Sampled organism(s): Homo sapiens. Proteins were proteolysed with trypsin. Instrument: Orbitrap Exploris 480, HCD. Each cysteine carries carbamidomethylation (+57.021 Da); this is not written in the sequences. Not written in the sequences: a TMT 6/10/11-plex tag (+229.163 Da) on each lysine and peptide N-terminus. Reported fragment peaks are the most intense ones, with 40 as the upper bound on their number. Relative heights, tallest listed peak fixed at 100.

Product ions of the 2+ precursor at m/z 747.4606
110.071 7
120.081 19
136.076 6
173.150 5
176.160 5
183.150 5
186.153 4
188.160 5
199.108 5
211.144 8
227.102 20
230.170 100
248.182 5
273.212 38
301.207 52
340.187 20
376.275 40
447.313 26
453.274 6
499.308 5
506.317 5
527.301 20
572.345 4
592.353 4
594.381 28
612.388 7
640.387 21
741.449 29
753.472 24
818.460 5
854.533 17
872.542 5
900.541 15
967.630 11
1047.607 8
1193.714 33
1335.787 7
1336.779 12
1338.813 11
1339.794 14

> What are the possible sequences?
APELLFFAK
Conf.: 0.99

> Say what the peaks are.
230.170: whole tag; 301.207: b1; 376.275: y1; 273.212: a1; 1193.714: y8; 741.449: y4; 594.381: y3; 447.313: y2; 753.472: b5; 640.387: b4; 340.187: internal PEL; 227.102: internal PE; 527.301: b3; 120.081: imm. F; 854.533: y5; 900.541: b6; 1047.607: b7; 612.388: a4; 453.274: internal PELL; 499.308: a3; 199.108: internal PE-CO; 872.542: a6

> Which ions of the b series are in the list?
b1, b3, b4, b5, b6 and b7.

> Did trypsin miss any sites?
No site was missed.